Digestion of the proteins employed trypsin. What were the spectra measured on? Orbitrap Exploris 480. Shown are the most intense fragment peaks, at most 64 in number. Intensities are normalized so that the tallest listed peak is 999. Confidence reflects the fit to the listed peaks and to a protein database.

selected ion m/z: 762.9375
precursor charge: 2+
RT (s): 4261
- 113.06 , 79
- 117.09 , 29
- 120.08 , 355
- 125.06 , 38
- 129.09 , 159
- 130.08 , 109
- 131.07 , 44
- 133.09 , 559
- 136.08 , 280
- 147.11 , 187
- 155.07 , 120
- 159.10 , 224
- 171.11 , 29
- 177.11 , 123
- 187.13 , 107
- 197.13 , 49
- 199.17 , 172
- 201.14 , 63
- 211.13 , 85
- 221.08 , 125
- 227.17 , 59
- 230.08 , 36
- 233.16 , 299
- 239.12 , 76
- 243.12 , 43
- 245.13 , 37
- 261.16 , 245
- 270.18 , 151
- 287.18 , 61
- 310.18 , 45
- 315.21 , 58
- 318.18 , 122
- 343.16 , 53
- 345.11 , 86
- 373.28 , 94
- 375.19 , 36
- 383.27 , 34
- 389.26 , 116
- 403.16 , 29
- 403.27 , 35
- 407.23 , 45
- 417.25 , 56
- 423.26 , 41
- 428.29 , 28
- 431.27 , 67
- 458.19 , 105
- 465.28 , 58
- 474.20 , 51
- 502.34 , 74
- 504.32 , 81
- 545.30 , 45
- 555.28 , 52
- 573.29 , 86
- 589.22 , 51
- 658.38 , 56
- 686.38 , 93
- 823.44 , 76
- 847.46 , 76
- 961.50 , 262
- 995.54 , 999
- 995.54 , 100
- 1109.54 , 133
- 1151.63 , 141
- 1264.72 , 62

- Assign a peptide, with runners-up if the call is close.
  LFLGVPTSSSLLYK - 99%

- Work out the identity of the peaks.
  - 147.11: y1
- 310.18: y2
- 423.26: y3
- 995.54: y9
- 1151.63: y11
- 1264.72: y12
- 261.16: b2
- 431.27: b4
- 233.16: a2
- 403.27: a4
- 318.18: internal FLG
- 417.25: internal FLGV
- 573.29: internal PTSSSL
- 120.08: F immonium
- 136.08: Y immonium

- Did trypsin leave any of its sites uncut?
  No missed sites.

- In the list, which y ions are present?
  y1, y2, y3, y9, y11 and y12.

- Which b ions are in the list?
  b2 and b4.